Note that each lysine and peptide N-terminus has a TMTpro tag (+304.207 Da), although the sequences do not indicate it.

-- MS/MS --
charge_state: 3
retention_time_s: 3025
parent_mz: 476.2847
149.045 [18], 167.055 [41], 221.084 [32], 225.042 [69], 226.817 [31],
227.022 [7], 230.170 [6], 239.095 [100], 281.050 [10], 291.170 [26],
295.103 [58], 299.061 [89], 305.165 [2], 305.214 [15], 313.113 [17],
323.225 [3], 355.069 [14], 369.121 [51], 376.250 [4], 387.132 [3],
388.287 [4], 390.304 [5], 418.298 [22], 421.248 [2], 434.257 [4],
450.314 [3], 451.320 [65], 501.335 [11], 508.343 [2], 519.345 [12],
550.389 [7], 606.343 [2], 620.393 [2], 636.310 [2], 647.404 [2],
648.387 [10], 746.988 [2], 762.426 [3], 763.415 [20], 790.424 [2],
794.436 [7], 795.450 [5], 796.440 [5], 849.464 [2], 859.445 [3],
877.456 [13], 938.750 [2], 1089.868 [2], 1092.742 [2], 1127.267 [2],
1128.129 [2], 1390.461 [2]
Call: LTEDNVK
Posterior probability: 99%
Chemical formula: C50[13C]14H109N11[15N]4O20 | Monoisotopic mass: 1425.8324 Da | Precursor mass error: -0.1 ppm | Matched intensity: 23% | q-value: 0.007 | Observed mass: 1425.832 Da | Order taken from the database: none
Identified fragments: intact tag (305.214), a1 (390.304), b1 (418.298), y1 (451.320), b2-18 (501.335), b2 (519.345), y2 (550.389), a3 (620.393), y3-17 (647.404), b3 (648.387), y4-17 (762.426), b4 (763.415), a5 (849.464), b5-18 (859.445), b5 (877.456)

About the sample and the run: The sample was digested using trypsin. The peptides were measured on Orbitrap Fusion Lumos.